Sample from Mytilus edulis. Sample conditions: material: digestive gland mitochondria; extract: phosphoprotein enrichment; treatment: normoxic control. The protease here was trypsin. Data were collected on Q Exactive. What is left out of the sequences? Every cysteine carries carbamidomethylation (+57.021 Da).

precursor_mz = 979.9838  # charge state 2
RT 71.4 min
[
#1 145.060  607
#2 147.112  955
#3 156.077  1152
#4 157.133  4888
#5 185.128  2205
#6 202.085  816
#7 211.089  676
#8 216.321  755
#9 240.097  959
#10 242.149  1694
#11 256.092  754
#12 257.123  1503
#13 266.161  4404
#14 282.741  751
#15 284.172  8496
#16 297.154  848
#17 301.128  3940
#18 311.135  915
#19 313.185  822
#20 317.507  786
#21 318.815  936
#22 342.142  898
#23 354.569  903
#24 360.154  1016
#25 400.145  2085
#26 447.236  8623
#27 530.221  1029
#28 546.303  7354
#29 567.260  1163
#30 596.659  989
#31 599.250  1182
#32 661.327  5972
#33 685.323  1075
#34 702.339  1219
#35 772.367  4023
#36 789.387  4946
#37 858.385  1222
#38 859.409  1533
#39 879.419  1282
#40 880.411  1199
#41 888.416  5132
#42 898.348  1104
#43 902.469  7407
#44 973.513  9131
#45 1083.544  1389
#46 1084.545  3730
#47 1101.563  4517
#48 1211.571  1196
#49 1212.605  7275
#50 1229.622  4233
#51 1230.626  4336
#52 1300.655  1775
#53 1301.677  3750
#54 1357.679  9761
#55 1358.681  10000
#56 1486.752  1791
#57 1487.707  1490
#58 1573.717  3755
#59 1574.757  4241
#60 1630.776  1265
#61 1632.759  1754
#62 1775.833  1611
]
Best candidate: AIGSGSEGAQQALQDVYHK
Confidence: high
Runners-up: -
Modified residues: none; Molecular formula: C83H131N25O30; Calculated mass: 1957.9494 Da; Cleavages seen: 15 of 18
Peak labels: 1358.681 is y12 M+1, 1357.679 is y12, 973.513 is y8, 447.236 is y3, 284.172 is y2, 902.469 is y7, 546.303 is y4, 1212.605 is y10-NH3, 661.327 is y5, 789.387 is y6, 157.133 is a2, 1101.563 is y9, 266.161 is y2-H2O, 1230.626 is y10 M+1, 1229.622 is y10, 772.367 is y6-NH3, 301.128 is internal YH, 1084.545 is y9-NH3, 185.128 is b2, 1300.655 is y11, 242.149 is b3, 859.409 is y16²⁺, 257.123 is internal QQ, 1083.544 is y9-H2O, 1630.776 is y15, 858.385 is b10, 147.112 is y1, 313.185 is internal QAL, 145.060 is internal GS